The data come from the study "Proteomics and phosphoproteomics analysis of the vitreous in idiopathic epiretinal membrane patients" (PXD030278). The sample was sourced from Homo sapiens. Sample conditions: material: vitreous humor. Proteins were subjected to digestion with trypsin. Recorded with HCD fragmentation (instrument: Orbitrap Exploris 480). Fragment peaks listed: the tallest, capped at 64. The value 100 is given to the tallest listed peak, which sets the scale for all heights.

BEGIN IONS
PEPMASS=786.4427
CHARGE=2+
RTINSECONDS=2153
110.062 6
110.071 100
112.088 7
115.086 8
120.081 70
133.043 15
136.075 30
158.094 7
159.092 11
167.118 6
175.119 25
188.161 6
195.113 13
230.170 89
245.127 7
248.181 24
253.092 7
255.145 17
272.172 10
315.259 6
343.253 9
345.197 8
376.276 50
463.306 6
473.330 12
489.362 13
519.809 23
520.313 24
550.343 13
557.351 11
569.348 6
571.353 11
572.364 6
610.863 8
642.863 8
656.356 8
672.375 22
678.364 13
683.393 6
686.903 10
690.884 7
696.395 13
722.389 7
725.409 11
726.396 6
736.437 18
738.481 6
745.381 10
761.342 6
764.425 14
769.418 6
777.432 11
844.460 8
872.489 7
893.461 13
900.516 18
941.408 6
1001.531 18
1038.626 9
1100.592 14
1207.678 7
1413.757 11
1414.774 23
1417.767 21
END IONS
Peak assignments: 175.119 [y1 +R] | 272.172 [y2 +P] | 571.353 [y5 +VVT] | 900.516 [y8 +ISE] | 557.351 [b2 +(tmt)-VK(succ)] | 672.375 [b3 +D] | 872.489 [b5 +IS] | 1001.531 [b6 +E] | 1100.592 [b7 +V] | 158.094 [y1-NH3] | 255.145 [y2-NH3] | 769.418 [y7-H2O] | 690.884 [b10-NH3++] | 777.432 [precursor-H2O++] | 112.088 [Imm-R-NH3] | 230.170 [tag ion]
Interpretation: (tmt)-VK(succ)DISEVVTPR
ID confidence: 0.90
Lower-ranked matches: none found
Mods: a TMT 6/10/11-plex tag on the N-terminus and succinylation on K2; Formula: C66[13C]4H119N16[15N]O23; Taxon: Homo sapiens; Order not fixed by the main ion series: V1-K2, I4-S5, V8-T9